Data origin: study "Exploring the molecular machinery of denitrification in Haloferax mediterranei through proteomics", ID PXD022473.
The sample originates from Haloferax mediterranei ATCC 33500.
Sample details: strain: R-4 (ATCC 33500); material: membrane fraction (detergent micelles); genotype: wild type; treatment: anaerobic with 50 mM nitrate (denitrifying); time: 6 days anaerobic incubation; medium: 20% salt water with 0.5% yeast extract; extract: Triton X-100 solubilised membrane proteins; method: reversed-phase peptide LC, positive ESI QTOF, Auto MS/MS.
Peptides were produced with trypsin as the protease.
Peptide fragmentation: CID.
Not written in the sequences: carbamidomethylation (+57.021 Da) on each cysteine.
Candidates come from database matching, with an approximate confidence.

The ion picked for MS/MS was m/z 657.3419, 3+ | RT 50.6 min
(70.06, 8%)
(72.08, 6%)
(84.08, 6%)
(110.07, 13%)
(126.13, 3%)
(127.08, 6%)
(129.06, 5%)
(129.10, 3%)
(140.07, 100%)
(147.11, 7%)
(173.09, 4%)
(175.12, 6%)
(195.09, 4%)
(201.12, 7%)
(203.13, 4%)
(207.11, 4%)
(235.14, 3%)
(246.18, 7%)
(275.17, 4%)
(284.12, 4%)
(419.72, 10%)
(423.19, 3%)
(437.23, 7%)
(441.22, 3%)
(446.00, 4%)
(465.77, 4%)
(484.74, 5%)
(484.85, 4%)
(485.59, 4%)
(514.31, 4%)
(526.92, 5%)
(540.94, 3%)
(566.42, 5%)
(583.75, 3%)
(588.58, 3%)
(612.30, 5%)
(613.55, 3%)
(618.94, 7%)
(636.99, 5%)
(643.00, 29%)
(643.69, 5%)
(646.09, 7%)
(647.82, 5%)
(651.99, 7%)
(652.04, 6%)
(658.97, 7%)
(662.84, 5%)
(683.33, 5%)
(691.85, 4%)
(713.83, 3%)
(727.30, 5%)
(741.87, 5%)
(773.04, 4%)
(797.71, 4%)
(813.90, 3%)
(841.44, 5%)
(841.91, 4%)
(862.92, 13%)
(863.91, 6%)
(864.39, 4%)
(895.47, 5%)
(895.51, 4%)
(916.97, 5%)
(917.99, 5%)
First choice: no peptide assigned
Observed mass: 1969.004 Da